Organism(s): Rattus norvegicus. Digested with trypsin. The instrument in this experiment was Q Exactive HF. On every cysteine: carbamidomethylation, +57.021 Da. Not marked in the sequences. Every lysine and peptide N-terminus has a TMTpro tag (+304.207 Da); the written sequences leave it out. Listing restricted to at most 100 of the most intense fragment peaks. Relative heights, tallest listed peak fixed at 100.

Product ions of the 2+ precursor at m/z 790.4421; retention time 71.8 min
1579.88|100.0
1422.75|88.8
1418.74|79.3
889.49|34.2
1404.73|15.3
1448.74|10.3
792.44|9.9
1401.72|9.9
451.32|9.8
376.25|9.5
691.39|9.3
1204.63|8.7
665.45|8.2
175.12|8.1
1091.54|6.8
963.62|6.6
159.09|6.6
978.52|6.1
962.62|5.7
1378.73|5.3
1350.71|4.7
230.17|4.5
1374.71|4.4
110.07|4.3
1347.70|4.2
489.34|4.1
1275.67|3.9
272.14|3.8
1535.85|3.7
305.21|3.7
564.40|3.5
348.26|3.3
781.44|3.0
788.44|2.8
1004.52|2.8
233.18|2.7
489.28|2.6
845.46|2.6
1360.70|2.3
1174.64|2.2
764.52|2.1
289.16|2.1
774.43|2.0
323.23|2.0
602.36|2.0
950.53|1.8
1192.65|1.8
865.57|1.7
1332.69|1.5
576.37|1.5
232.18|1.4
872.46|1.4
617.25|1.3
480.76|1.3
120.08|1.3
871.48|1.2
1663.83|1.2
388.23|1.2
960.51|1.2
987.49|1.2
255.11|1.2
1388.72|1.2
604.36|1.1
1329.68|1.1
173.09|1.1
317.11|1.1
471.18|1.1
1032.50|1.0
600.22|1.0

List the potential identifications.
AISDTWLTVNR
Estimated confidence: 99%

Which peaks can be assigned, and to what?
159.09 immonium W, 175.12 y1, 272.14 y2-NH3, 289.16 y2, 305.21 whole tag, 348.26 a1, 376.25 b1, 388.23 y3, 489.28 y4, 489.34 b2, 576.37 b3, 602.36 y5, 691.39 b4, 774.43 b5-H2O, 781.44 precursor-H2O^2, 788.44 y6, 792.44 b5, 871.48 y7-H2O, 872.46 y7-NH3, 889.49 y7, 950.53 a6, 960.51 b6-H2O, 978.52 b6, 987.49 y8-NH3, 1004.52 y8, 1174.64 b8-H2O, 1192.65 b8, 1204.63 y10, 1579.88 precursor

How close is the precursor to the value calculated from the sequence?
+0.4 ppm, based on a calculated m/z of 790.4418.